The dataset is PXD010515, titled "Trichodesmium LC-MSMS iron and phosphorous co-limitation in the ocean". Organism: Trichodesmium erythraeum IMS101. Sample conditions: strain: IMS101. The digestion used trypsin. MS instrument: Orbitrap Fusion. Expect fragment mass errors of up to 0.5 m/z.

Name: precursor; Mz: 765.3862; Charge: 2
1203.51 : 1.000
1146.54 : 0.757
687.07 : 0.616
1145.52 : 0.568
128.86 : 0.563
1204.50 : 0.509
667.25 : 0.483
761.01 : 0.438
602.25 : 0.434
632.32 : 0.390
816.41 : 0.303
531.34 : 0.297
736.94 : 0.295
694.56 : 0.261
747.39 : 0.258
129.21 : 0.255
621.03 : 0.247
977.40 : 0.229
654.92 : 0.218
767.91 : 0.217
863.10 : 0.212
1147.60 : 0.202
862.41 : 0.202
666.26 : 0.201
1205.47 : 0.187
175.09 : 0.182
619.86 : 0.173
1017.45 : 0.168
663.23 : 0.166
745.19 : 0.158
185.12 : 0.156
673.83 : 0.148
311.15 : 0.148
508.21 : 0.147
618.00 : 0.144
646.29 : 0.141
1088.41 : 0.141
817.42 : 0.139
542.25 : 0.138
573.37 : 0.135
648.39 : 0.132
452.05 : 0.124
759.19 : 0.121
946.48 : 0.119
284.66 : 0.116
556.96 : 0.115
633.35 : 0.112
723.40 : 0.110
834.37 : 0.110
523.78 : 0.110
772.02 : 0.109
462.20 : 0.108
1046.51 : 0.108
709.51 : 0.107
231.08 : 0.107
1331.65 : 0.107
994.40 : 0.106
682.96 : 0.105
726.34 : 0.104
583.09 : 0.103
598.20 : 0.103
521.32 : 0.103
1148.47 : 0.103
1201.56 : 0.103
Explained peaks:
| m/z | ion |
|---|---|
| 175.09 | y1 |
| 462.20 | y4 |
| 632.32 | y6 |
| 747.39 | y7 |
| 862.41 | y8 |
| 977.40 | y9 |
| 1203.51 | y11 |
| 602.25 | y11++ |
| 1331.65 | y12 |
| 666.26 | y12++ |
| 1088.41 | y10-H2O |
| 633.35 | y6 13C |
| 1204.50 | y11 13C |
Matches:
* VVKPEDDDGLGMVR (near certain, 99%)
Molecular formula: C64H108N18O23S
Error: +1.5 ppm
Bonds covered: 8 of 13
Protein match: Protein translocase subunit SecA (secA, Q10VW7)
Location: 522-535
Protein's organism: Trichodesmium erythraeum
Order not fixed by the main ion series: P4-E5, G9-L10, G11-V13